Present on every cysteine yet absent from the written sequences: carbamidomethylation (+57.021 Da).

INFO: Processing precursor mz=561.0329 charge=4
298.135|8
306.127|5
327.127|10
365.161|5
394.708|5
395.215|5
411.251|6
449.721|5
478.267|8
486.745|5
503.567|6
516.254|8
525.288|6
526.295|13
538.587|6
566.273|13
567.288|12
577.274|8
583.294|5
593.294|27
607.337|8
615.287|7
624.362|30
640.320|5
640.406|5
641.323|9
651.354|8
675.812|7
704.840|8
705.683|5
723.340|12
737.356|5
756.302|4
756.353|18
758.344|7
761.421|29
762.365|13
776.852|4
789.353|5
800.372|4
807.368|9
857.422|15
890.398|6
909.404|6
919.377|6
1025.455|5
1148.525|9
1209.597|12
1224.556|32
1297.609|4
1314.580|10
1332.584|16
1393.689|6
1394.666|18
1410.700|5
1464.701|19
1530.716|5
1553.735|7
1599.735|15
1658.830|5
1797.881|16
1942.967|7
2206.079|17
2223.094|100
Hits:
* QGIFHIHEACSSIHVNHVR	good, 90%
Formula: C97H149N33O27S; Theoretical neutral mass: 2240.1021 Da; Error: +0.2 ppm; Explained intensity: 21%; Bonds covered: 8 of 18; Protein's organism: Homo sapiens
What each peak is: 624.362 y5; 761.421 y6; 1599.735 b14-H2O; 566.273 b5-NH3; 607.337 y5-NH3; 704.840 y12^2; 1942.967 y16; 675.812 b12-NH3^2; 525.288 y4; 411.251 y3; 583.294 b5; 640.320 y11^2; 1658.830 y14; 800.372 b14-H2O^2

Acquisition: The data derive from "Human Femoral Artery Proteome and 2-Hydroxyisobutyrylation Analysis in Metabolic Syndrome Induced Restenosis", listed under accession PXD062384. Origin (species): Homo sapiens. The digesting enzyme was trypsin. These spectra were measured on timsTOF Pro. The peak lists were processed by MaxQuant, which moves fragments of known charge to their 1+ m/z.